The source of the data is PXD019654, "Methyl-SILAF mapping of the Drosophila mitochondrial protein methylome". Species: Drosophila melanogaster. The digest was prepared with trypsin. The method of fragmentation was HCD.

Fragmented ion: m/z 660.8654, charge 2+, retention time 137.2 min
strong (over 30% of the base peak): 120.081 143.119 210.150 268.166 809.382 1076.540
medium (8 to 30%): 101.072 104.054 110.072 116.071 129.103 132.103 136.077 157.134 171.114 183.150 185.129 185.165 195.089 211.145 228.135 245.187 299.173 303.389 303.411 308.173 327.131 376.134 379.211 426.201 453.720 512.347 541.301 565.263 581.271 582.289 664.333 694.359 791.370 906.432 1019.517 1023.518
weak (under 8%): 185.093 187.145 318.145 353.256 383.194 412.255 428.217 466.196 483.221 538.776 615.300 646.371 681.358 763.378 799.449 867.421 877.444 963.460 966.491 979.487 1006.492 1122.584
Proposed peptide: GHLASDLDPLGIL
ID confidence: 99%
Other candidates: n/a
PTMs: none
Calculated monoisotopic mass: 1319.7085 Da
Cleavages seen: 10 of 12
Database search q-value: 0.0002
Protein match: 2-oxoglutarate dehydrogenase, mitochondrial (Ogdh1, Q8IQQ0)
Residues: 141-153
Precursor neutral mass: 1319.716 Da
Termini: one end was not made by the enzyme
Residues the ladder does not order: G1-H2, S5-D6
Ion assignments:
- 132.103: y1
- 245.187: y2
- 512.347: y5
- 195.089: b2
- 308.173: b3
- 379.211: b4
- 581.271: b6
- 694.359: b7
- 809.382: b8
- 906.432: b9
- 453.720: b9²⁺
- 1019.517: b10
- 1076.540: b11
- 538.776: b11²⁺
- 791.370: b8-H2O
- 268.166: internal PLG
- 383.194: internal DPLG
- 110.072: immonium H